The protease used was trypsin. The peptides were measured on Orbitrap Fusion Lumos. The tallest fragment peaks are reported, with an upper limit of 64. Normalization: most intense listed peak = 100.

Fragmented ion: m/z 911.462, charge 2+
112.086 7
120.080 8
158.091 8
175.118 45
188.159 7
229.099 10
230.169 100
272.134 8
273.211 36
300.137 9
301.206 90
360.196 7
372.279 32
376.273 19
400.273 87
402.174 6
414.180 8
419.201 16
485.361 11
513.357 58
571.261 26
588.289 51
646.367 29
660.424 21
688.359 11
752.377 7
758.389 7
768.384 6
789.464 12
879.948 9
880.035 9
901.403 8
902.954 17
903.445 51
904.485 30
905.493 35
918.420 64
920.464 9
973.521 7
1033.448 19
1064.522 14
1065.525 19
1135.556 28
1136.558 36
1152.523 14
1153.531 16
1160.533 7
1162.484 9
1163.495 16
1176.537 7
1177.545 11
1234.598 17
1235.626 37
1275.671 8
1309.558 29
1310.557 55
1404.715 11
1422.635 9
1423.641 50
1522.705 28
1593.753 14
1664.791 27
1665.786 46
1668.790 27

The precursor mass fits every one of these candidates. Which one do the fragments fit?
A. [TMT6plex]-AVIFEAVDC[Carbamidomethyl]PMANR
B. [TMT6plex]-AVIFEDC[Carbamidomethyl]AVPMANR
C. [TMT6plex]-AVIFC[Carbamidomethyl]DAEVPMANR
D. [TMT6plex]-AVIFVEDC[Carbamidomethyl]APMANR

B; [TMT6plex]-AVIFEDC[Carbamidomethyl]AVPMANR.

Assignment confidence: 99%
What each peak is:
ion	m/z
immonium R-NH3	112.086
immonium F	120.080
y(1)-NH3	158.091
y(1)	175.118
PM internal	229.099
whole tag	230.169
y(2)-NH3	272.134
a(1)	273.211
PMA internal	300.137
b(1)	301.206
y(3)	360.196
a(2)	372.279
b(2)	400.273
PMAN internal	414.180
a(3)	485.361
b(3)	513.357
y(5)-NH3	571.261
y(5)	588.289
b(4)	660.424
y(7)	758.389
b(5)	789.464
y(8)-NH3	901.403
b(6)	904.485
y(8)	918.420
y(9)	1033.448
b(7)	1064.522
b(8)	1135.556
b(8) M+1	1136.558
y(10)	1162.484
y(11)	1309.558
y(12)	1422.635